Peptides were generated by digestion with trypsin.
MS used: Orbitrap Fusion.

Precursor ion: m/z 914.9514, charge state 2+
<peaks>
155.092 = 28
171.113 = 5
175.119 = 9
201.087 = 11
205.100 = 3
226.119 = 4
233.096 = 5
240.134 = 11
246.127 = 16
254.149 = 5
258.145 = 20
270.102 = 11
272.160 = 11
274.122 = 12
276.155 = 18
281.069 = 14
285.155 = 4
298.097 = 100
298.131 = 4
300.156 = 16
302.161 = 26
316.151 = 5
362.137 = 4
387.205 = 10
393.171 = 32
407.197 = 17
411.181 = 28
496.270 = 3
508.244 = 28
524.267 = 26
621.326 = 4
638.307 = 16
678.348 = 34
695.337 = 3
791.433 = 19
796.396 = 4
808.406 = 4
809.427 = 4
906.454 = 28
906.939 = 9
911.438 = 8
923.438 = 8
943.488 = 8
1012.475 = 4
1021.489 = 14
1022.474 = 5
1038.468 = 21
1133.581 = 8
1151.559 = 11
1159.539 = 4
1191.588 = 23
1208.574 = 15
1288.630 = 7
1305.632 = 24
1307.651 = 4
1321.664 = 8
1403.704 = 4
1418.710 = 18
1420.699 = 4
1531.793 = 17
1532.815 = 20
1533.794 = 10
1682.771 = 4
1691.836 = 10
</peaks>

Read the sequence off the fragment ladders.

For precursor m/z 914.9514 and charge 2+: neutral mass 1827.888 Da.

y series, read from the C-terminus, starting from water plus a proton (19.018):
y2 276.155: +257.137 = possibly E + K, or R + T (order not shown)
y3 407.197: +131.042 = M
y4 508.244: +101.047 = T
y5 621.326: +113.082 = L/I
y6 678.348: +57.022 = G
y7 791.433: +113.085 = L/I
y8 906.454: +115.021 = D
y9 1021.489: +115.035 = D
y11 1191.588: +170.099 = possibly A + V, or G + L/I (order not shown)
y12 1305.632: +114.044 = N
y13 1418.710: +113.078 = L/I
y14 1531.793: +113.083 = L/I
y15 1691.836: +160.043 = C(+57.02)
Last y ion to whole peptide (MH+): 137.06 = H

Stepping through the b ions from the N-terminus, beginning from a proton (1.007):
b2 298.097: +297.090 = possibly C(+57.02) + H (order not shown)
b3 411.181: +113.084 = L/I
b4 524.267: +113.086 = L/I
b5 638.307: +114.040 = N
b6 695.337: +57.030 = G
b7 808.406: +113.069 = L/I
b8 923.438: +115.032 = D
b9 1038.468: +115.030 = D
b10 1151.559: +113.091 = L/I
b11 1208.574: +57.015 = G
b12 1321.664: +113.090 = L/I

Combined: HC[Carbamidomethyl]LLNGLDDLGLTM(257.137 Da). These steps give only the mass of each gap. Any L could be I.

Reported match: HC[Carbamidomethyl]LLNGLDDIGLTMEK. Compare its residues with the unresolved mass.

EK weighs 257.138, for the gap of 257.137.
Whole peptide: calculated 1827.886 Da, measured 1827.888.

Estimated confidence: very strong, 99%
Assignments: [(276.155, "y2 +EK"), (407.197, "y3 +M"), (508.244, "y4 +T"), (621.326, "y5 +L"), (678.348, "y6 +G"), (791.433, "y7 +I"), (906.454, "y8 +D"), (1021.489, "y9 +D"), (1191.588, "y11 +GL"), (1305.632, "y12 +N"), (1418.710, "y13 +L"), (1531.793, "y14 +L"), (1691.836, "y15 +C[Carbamidomethyl]"), (298.097, "b2 +HC[Carbamidomethyl]"), (411.181, "b3 +L"), (524.267, "b4 +L"), (638.307, "b5 +N"), (695.337, "b6 +G"), (808.406, "b7 +L"), (923.438, "b8 +D"), (1038.468, "b9 +D"), (1151.559, "b10 +I"), (1208.574, "b11 +G"), (1321.664, "b12 +L"), (1682.771, "b15 +TME"), (258.145, "y2-H2O"), (393.171, "b3-H2O"), (270.102, "a2"), (496.270, "a4"), (171.113, "internal-GL"), (205.100, "internal-TM-CO"), (233.096, "internal-TM"), (246.127, "internal-C[Carbamidomethyl]L-CO"), (254.149, "internal-GLT-H2O"), (272.160, "internal-GLT"), (274.122, "internal-C[Carbamidomethyl]L"), (285.155, "internal-LNG"), (362.137, "internal-TME"), (387.205, "internal-C[Carbamidomethyl]LL")]